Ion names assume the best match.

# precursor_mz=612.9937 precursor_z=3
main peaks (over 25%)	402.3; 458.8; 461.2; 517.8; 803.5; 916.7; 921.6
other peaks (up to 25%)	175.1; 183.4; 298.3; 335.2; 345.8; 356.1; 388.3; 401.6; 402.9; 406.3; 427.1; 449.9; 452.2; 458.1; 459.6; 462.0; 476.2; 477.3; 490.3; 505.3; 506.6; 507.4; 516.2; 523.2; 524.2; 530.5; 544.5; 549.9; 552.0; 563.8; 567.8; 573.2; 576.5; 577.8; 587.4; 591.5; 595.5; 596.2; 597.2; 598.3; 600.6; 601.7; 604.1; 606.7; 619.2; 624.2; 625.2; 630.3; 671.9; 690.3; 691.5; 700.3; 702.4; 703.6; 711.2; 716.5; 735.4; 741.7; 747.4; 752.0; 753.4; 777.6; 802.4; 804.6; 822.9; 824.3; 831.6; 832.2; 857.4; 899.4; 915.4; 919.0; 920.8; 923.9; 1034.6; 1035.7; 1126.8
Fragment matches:
- y8, 921.6
- y8++, 461.2
- b7, 916.7
- b6, 803.5
- b7++, 458.8
- b6++, 402.3
- y9++, 517.8
- b5, 690.3
- b5++, 345.8
- y6, 711.2
- b12++, 716.5
- b13++, 752.0
- y2, 335.2
- b6 isotope, 804.6
- y9, 1034.6
- b9++, 563.8
- b8++, 507.4
- y5, 624.2
- b4, 619.2
- b11-H2O++, 671.9
- y7, 824.3
- b14++, 832.2
- b10-H2O++, 598.3
- b9, 1126.8
- y13++, 702.4
- y9 isotope, 1035.7
- y5 isotope, 625.2
Putative IDs:
1) (+229.16)-FGANAILPISM(+15.99)AAC(+57.02)R [0.99]
Calculated mass: 1835.9589 Da | Mass error: +0.2 ppm | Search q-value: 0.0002

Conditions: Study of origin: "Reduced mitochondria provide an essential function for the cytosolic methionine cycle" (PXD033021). The sample analysed here came from Paratrimastix pyriformis. Conditions of this sample: material: cells; tmt channels: differential centrifugation subcellular fractions (LOPIT). The enzyme used for digestion was trypsin. Fragmentation was carried out by CID, with Orbitrap Fusion as the instrument. Fragments were measured at unit resolution, so match them within 0.5 m/z.